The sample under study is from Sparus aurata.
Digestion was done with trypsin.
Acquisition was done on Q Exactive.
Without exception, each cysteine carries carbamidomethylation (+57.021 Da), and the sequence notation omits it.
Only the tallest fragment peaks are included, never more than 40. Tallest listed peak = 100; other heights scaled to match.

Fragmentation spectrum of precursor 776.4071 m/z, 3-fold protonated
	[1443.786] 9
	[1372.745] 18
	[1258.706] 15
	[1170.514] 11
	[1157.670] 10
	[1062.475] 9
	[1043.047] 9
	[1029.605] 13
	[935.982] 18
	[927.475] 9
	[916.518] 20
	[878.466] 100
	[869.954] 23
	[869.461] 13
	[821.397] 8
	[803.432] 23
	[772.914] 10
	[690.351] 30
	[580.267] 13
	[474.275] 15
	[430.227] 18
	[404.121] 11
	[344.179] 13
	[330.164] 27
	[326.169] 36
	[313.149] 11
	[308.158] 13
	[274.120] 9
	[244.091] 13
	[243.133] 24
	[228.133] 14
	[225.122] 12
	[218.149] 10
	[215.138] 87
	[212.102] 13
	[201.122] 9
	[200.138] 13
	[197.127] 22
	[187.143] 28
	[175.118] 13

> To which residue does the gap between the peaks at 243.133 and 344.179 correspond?
With a residue mass of 101.048, threonine (T) matches the gap of 101.046.

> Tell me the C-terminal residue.
Lysine, symbol K.

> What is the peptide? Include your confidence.
EITLDPNTANTQLLLSEGNRK - 0.90

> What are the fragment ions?
878.466 y16 2+, 215.138 a2, 326.169 b3-H2O, 690.351 y6, 330.164 TLD internal, 243.133 b2, 803.432 y7, 869.954 y16-NH3 2+, 916.518 y8, 935.982 y17 2+, 1372.745 y12, 474.275 y4, 1258.706 y11, 869.461 y16-H2O 2+, 212.102 PN internal, 1029.605 y9, 344.179 b3, 225.122 b2-H2O, 313.149 PNT internal, 772.914 y14 2+, 1157.670 y10, 927.475 y17-NH3 2+, 1043.047 y19 2+, 1443.786 y13, 201.122 LS internal

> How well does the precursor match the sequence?
The error is -5.7 ppm, given a calculated m/z of 776.4116.